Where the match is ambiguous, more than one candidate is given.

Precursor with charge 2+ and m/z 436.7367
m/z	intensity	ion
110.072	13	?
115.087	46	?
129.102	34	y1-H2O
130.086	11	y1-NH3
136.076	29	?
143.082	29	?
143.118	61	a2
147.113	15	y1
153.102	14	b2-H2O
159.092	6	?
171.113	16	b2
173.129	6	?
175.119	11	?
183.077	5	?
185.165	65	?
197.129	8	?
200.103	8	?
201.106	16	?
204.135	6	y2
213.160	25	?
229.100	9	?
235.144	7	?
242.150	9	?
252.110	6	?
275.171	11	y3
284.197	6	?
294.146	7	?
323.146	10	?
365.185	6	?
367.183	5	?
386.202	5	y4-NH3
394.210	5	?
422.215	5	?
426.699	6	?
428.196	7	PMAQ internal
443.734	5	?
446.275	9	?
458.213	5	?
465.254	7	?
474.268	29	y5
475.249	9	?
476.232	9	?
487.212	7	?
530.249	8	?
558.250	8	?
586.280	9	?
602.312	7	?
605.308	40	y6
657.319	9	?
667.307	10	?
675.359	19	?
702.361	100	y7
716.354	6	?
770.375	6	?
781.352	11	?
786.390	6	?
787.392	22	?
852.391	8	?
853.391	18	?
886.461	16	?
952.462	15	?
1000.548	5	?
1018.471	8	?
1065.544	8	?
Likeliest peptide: GIPMAQAGK 0.99
Mods: none; Elemental formula: C37H65N11O11S; Calculated mass: 871.4586 Da; Share of listed intensity explained: 37%; Backbone bonds with an ion: 6 of 8; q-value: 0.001; Protein: Phosphoglycerate kinase, glycosomal (P07378); Position in protein: 68-76; Precursor neutral mass: 871.459 Da

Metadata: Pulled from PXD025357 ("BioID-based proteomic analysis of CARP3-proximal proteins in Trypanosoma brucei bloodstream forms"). Source species: Trypanosoma brucei. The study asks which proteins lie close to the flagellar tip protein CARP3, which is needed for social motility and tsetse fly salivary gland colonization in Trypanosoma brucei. Recorded for this sample: material: cells; time: bloodstream form. Proteins were subjected to digestion with trypsin. Recorded on Q Exactive. The software merged each recognised isotope cluster into one peak at charge 1.